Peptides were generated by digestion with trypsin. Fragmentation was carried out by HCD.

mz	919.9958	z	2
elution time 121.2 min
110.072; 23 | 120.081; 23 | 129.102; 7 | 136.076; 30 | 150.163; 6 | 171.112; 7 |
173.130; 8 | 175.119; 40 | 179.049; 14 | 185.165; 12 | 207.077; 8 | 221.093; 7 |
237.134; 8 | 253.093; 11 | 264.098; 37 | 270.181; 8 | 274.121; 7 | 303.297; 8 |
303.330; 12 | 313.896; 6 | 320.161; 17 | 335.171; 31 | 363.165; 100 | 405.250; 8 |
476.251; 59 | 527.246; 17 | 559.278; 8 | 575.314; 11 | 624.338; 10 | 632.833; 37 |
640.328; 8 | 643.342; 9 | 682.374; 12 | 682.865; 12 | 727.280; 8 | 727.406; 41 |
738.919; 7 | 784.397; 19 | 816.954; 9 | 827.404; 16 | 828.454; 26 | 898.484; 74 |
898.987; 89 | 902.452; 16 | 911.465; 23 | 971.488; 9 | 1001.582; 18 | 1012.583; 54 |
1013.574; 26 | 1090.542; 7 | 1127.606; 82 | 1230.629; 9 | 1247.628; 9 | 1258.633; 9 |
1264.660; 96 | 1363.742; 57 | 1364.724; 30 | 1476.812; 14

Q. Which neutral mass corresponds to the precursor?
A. From (m/z − 1.00728) × 2 we get 1837.977 Da.

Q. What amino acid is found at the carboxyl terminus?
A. Arginine, R.

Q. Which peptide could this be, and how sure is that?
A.
#1 [Carbamyl]-YGVIVHDIATPNLIDR (0.90)

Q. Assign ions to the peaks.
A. b3 at 363.165 | y11 at 1264.660 | y10 at 1127.606 | b4 at 476.251 | y12 at 1363.742 | y9 at 1012.583 | y6 at 727.406 | y1 at 175.119 | y11^2 at 632.833 | b2 at 264.098 | a3 at 335.171 | immonium Y at 136.076 | y7 at 828.454 | parent-17^2 at 911.465 | immonium H at 110.072 | b7 at 827.404 | y13 at 1476.812 | y12^2 at 682.374 | int. HD at 253.093 | b5 at 575.314 | y15^2 at 816.954 | y11-17 at 1247.628 | b1 at 207.077 | int. GVI at 270.181 | int. VH at 237.134 | y13^2 at 738.919

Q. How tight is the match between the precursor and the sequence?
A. The calculated m/z equals 919.9916; accordingly, the error equals +4.6 ppm.